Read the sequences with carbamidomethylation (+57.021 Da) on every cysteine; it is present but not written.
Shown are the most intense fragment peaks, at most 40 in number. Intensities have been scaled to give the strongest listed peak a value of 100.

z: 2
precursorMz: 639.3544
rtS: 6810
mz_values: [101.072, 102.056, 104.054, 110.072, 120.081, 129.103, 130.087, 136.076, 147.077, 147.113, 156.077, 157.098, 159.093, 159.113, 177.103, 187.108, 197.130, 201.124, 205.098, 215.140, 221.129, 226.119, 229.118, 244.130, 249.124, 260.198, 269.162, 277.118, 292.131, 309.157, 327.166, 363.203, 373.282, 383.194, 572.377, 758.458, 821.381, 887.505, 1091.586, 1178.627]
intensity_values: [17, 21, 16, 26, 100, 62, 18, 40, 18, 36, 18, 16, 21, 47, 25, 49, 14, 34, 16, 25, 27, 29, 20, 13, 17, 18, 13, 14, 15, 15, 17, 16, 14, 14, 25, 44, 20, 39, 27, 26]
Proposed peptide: VSGFEWAQIIK
Conf.: 0.99
Mods: none
Molecular formula: C61H92N14O16
Calculated monoisotopic mass: 1276.6816 Da
Cleavages seen: 9 of 10
Protein match: FERM domain-containing protein (NEMVEDRAFT_v1g126053, A7SPH7)
Residues the ladder does not order: A7-Q8
Marked peaks: 147.113 = y1 | 260.198 = y2 | 373.282 = y3 | 572.377 = y5 | 758.458 = y6 | 887.505 = y7 | 1091.586 = y9 | 1178.627 = y10 | 187.108 = b2 | 244.130 = b3 | 129.103 = y1-18 | 130.087 = y1-17 | 226.119 = b3-18 | 159.113 = a2 | 177.103 = int GF-28 | 205.098 = int GF | 249.124 = int FE-28 | 277.118 = int FE | 292.131 = int SGF | 101.072 = imm Q | 102.056 = imm E | 120.081 = imm F | 159.093 = imm W

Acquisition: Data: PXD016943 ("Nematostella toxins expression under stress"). Sample: Nematostella vectensis. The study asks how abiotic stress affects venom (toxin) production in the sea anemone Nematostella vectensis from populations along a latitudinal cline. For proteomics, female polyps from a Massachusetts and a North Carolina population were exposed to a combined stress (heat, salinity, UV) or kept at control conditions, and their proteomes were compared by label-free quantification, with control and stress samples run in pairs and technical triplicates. Sample conditions: material: whole polyps (3 females pooled); strain: North Carolina population; treatment: control (20 °C, normal conditions). Protein cleavage by trypsin. These are HCD spectra acquired on Q Exactive.